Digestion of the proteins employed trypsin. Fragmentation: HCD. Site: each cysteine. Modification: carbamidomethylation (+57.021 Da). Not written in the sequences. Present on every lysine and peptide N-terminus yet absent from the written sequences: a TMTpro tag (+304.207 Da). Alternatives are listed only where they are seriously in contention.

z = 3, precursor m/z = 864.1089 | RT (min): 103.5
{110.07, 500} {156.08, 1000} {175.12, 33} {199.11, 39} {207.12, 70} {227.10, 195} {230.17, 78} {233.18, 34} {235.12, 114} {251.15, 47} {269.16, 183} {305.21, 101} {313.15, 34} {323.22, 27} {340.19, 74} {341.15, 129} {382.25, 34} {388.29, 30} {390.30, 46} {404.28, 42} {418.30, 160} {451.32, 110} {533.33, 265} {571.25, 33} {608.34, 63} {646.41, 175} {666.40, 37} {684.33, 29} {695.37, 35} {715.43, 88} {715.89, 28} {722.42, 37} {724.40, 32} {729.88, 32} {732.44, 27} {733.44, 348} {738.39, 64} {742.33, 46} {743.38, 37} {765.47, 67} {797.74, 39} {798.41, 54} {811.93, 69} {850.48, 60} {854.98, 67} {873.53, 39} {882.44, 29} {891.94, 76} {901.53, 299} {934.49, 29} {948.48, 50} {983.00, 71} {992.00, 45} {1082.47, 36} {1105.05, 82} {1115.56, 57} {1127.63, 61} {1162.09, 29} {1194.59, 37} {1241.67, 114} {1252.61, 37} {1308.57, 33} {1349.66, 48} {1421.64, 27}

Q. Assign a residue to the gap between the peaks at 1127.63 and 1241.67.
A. The gap comes to 114.04. The residue that fits is asparagine (N), residue mass 114.04.

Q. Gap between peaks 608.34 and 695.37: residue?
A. The interval measures 87.03 and matches serine (S), residue mass 87.03.

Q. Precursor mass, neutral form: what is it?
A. By the relation M = (m/z − 1.00728) × 3, M is 2589.305 Da.

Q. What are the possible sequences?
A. IDISPAPENPHFCLSPELLH (90%)

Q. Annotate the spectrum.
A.
ion	m/z
immonium H	110.07
y1	156.08
PE-CO internal	199.11
PH-CO internal	207.12
PE internal	227.10
PH internal	235.12
y2-H2O	251.15
y2	269.16
intact tag	305.21
PEL internal	340.19
PEN internal	341.15
y3	382.25
a1	390.30
b1	418.30
b2	533.33
y5	608.34
b3	646.41
y6	695.37
b4-H2O	715.43
b11-NH3(2+)	729.88
b4	733.44
b11(2+)	738.39
PHFCLS internal	742.33
b12(2+)	811.93
a6	873.53
b13(2+)	891.94
b6	901.53
b14(2+)	948.48
b15-H2O(2+)	983.00
b15(2+)	992.00
b17(2+)	1105.05
y9	1115.56
b8	1127.63
b9	1241.67
y10	1252.61
y11	1349.66

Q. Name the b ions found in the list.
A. b1, b2, b3, b4, b6, b8, b9, b11, b12, b13, b14, b15 and b17.

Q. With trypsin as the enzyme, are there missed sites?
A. The peptide contains none.

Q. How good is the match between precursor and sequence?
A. The calculated m/z comes out at 864.1147, for an error of -6.7 ppm.